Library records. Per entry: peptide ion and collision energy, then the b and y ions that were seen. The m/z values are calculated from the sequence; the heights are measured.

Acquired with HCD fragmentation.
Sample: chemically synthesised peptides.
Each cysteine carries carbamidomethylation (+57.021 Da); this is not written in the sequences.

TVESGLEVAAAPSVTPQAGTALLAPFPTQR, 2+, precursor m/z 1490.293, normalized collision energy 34
175.1190 24 (y1)
201.1234 18 (b2)
330.1660 10 (b3)
474.2195 17 (b5)
501.2780 38 (y4)
587.3035 16 (b6)
716.3461 30 (b7)
745.3992 100 (y6)
815.4146 16 (b8)
816.4363 61 (y7)
886.4517 18 (b9)
929.5203 21 (y8)
1271.7107 21 (y12)
1567.8591 49 (y15)
1668.9067 30 (y16)
1952.0599 60 (y19)

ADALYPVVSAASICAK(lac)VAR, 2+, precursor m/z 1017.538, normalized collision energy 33
175.1190 13 (y1)
187.0713 13 (b2)
246.1561 4 (y2)
258.1085 100 (b3)
345.2245 6 (y3)
371.1925 37 (b4)
534.2559 11 (b5)
545.3406 6 (y4)
616.3777 8 (y5)
631.3086 2 (b6)
730.3770 2 (b7)

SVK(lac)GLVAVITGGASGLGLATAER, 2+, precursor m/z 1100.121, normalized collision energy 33
175.1190 13 (y1)
187.1077 2 (b2)
304.1616 4 (y2)
375.1987 6 (y3)
387.2238 17 (b3)
444.2453 20 (b4)
476.2463 9 (y4)
523.2855 1 (y11^2+)
547.2834 12 (y5)
557.3293 18 (b5)
656.3978 9 (b6)
660.3675 3 (y6)
717.3890 16 (y7)
727.4349 16 (b7)
826.5033 7 (b8)
830.4730 5 (y8)
887.4945 17 (y9)
939.5873 2 (b9)
974.5266 21 (y10)
1040.6350 1 (b10)
1045.5636 13 (y11)
1102.5851 24 (y12)
1159.6066 72 (y13)
1260.6543 99 (y14)
1373.7383 100 (y15)
1472.8068 50 (y16)
1543.8439 72 (y17)
1642.9122 28 (y18)
1755.9963 2 (y19)
1813.0178 10 (y20)

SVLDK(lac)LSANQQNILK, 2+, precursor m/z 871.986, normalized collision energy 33
147.1128 16 (y1)
187.1077 42 (b2)
260.1969 18 (y2)
300.1918 10 (b3)
373.2809 6 (y3)
415.2187 9 (b4)
487.3239 16 (y4)
615.3348 11 (b5)
615.3824 9 (y5)
664.8802 1 (y11^2+)
728.4189 5 (b6)
743.4410 7 (y6)
815.4509 1 (b7)
857.4839 25 (y7)
886.4880 2 (b8)
928.5211 27 (y8)
1000.5309 2 (b9)
1015.5531 100 (y9)
1128.6372 46 (y10)
1328.7533 11 (y11)
1443.7802 13 (y12)
1556.8643 5 (y13)

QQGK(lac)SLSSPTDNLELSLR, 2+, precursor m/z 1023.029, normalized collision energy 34
175.1190 46 (y1)
257.1244 20 (b2)
288.2030 17 (y2)
314.1459 40 (b3)
375.2350 23 (y3)
488.3191 26 (y4)
579.3117 5 (y10^2+)
617.3617 12 (y5)
844.4887 52 (y7)
959.5156 11 (y8)
1060.5634 7 (y9)
1157.6161 100 (y10)
1244.6481 62 (y11)
1331.6802 90 (y12)
1444.7642 23 (y13)
1531.7963 61 (y14)
1788.9338 15 (y16)

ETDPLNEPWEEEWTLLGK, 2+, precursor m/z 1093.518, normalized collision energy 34
147.1128 96 (y1)
204.1343 65 (y2)
231.0975 13 (b2)
317.2183 49 (y3)
430.3024 28 (y4)
531.3501 32 (y5)
717.4294 32 (y6)
799.3469 28 (b7)
1290.6365 19 (y10)
1387.6892 100 (y11)
1516.7318 20 (y12)

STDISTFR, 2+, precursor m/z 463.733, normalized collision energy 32
175.1190 34 (y1)
189.0870 49 (b2)
304.1139 31 (b3)
312.1792 5 (y5^2+)
322.1874 6 (y2)
369.6927 1 (y6^2+)
423.2350 16 (y3)
510.2671 100 (y4)
623.3511 47 (y5)
738.3781 100 (y6)
839.4258 4 (y7)

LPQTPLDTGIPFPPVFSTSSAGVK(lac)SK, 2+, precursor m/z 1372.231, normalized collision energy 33
147.1128 17 (y1)
211.1441 30 (b2)
434.2609 40 (y3)
440.2504 45 (b4)
748.4199 33 (y7)
1366.7213 40 (y13)
1463.7740 100 (y14)
1707.8953 84 (y16)

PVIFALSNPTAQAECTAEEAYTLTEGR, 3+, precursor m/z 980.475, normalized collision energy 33
175.1190 13 (y1)
181.0951 8 (y3^2+)
197.1284 51 (b2)
232.1404 48 (y2)
310.2125 42 (b3)
361.1830 26 (y3)
457.2809 20 (b4)
462.2307 70 (y4)
528.3181 56 (b5)
575.3148 41 (y5)
641.4021 47 (b6)
676.3624 78 (y6)
728.4341 22 (b7)
839.4258 100 (y7)
842.4771 38 (b8)
910.4629 87 (y8)
939.5298 3 (b9)
950.4231 1 (y17^2+)
1039.5055 75 (y9)
1049.4733 1 (y19^2+)
1106.4948 1 (y20^2+)
1111.6146 12 (b11)
1168.5481 86 (y10)
1239.5852 59 (y11)
1310.7103 6 (b13)
1340.6328 39 (y12)
1439.7529 6 (b14)
1500.6635 40 (y13)
1599.7836 1 (b15)
1629.7061 20 (y14)
1700.7432 13 (y15)
1828.8018 4 (y16)
1899.8389 2 (y17)

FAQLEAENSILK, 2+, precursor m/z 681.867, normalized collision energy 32
147.1128 100 (y1)
219.1128 74 (b2)
260.1969 21 (y2)
347.1714 80 (b3)
352.2029 3 (y6^2+)
373.2809 3 (y3)
460.2554 10 (b4)
460.3130 25 (y4)
574.3559 17 (y5)
589.2980 7 (b5)
608.3326 2 (y11^2+)
660.3351 3 (b6)
703.3985 31 (y6)
774.4356 50 (y7)
903.4782 58 (y8)
1016.5623 66 (y9)
1144.6208 5 (y10)
1215.6580 4 (y11)

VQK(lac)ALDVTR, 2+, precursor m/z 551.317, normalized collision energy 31
175.1190 25 (y1)
228.1343 44 (b2)
276.1666 10 (y2)
375.2350 20 (y3)
428.2504 18 (b3)
437.7533 4 (y7^2+)
464.2609 3 (b8^2+)
490.2620 20 (y4)
499.2875 3 (b4)
501.7826 8 (y8^2+)
603.3461 27 (y5)
612.3715 1 (b5)
674.3832 69 (y6)
826.4669 1 (b7)
874.4993 100 (y7)
1002.5579 4 (y8)